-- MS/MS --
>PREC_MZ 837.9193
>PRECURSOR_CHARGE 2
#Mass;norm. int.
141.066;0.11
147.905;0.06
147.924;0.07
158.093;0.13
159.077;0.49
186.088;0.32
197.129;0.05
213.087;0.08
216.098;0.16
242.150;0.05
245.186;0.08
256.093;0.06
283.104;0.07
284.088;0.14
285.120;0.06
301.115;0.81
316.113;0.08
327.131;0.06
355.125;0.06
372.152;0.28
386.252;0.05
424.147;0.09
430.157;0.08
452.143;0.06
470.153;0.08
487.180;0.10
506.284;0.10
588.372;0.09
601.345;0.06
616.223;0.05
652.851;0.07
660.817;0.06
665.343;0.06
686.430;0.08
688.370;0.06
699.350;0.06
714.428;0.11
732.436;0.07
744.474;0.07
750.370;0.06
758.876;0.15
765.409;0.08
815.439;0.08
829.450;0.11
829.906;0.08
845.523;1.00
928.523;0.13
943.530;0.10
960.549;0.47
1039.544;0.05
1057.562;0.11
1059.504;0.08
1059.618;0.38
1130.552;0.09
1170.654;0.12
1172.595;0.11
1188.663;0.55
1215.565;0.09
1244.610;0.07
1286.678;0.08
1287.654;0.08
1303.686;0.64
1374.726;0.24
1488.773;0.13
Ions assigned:
y2 +IL 245.19
y5 +KSQ 588.37
y6 +R 744.47
y7 +T 845.52
y8 +D 960.55
y9 +V 1059.62
y10 +E 1188.66
y11 +D 1303.69
y12 +A 1374.73
y13 +N 1488.77
b3 +DAN 301.12
b4 +A 372.15
b5 +D 487.18
b6 +E 616.22
b11 1215.57
y8-NH3 943.53
y10-H2O 1170.65
b3-H2O 283.10
b3-NH3 284.09
b4-NH3 355.13
b5-NH3 470.15
a2 159.08
int(AN-CO) 158.09
int(AN) 186.09
int(SQ) 216.10
int(QI) 242.15
int(ADE) 316.11
int(TRK) 386.25
int(NADE) 430.16
Best candidate: DANADEVDTRKSQIL
Probability: 99%
Other possibilities: none in contention
PTMs: none; Formula: C68H115N21O28; Calculated monoisotopic mass: 1673.8220 Da; Bonds covered: 11 of 14; Order not shown by the fragments: D1-A2, S12-Q13

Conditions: The specimen is from Caenorhabditis elegans. The digesting enzyme was chymotrypsin.